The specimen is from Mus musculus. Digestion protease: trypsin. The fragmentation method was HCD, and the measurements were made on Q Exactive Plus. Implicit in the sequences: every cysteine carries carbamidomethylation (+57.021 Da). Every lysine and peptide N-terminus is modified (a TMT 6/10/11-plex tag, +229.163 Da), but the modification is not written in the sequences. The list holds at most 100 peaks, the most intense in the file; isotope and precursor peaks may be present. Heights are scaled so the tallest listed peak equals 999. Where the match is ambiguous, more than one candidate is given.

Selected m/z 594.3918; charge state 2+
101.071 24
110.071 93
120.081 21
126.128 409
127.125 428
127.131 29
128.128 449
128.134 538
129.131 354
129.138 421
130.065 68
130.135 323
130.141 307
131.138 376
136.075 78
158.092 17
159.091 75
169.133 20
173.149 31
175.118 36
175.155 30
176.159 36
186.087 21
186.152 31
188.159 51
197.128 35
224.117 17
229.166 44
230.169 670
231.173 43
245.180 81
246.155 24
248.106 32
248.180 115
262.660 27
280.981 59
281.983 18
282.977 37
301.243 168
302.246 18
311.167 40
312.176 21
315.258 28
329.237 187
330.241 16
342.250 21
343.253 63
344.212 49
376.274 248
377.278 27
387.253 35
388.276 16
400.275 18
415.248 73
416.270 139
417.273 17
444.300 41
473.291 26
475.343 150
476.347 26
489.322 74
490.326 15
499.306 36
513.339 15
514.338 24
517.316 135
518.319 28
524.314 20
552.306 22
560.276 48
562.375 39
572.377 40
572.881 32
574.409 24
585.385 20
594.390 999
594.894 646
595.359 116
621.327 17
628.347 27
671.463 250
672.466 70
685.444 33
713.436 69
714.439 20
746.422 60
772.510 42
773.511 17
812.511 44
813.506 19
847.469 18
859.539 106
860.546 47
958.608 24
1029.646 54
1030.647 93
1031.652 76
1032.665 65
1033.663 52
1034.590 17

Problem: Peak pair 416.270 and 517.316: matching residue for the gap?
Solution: The gap comes to 101.046. The residue that fits is threonine (T), residue mass 101.048.

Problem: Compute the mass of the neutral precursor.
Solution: 1186.769 Da, where the mass equals 2 times (m/z − 1.00728).

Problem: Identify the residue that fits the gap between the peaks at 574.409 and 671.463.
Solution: The match is proline (P): gap 97.054, residue mass 97.053.

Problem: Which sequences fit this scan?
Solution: VSTPVVK (prob. 0.99)

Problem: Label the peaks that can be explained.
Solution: 126.128 reporter ion; 127.125 reporter ion; 127.131 reporter ion; 128.128 reporter ion; 128.134 reporter ion; 129.131 reporter ion; 129.138 reporter ion; 130.135 reporter ion; 130.141 reporter ion; 131.138 reporter ion; 230.169 whole tag; 231.173 whole tag 13C; 301.243 a1; 302.246 a1 13C; 329.237 b1; 330.241 b1 13C; 376.274 y1; 377.278 y1 13C; 388.276 a2; 416.270 b2; 417.273 b2 13C; 475.343 y2; 476.347 y2 13C; 489.322 a3; 490.326 a3 13C; 499.306 b3-18; 517.316 b3; 518.319 b3 13C; 574.409 y3; 585.385 parent-18^2; 594.390 parent^2; 594.894 parent^2 13C; 671.463 y4; 672.466 y4 13C; 685.444 a5; 713.436 b5; 714.439 b5 13C; 772.510 y5; 773.511 y5 13C; 812.511 b6; 859.539 y6; 860.546 y6 13C

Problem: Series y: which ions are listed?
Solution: y1, y2, y3, y4, y5 and y6.

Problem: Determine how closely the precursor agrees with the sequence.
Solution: The deviation from the calculated m/z of 594.3918 is 0.0 ppm.

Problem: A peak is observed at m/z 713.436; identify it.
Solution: Peak at m/z 713.436, assigned b5: the first 5 residues (VSTPV), charge 1+.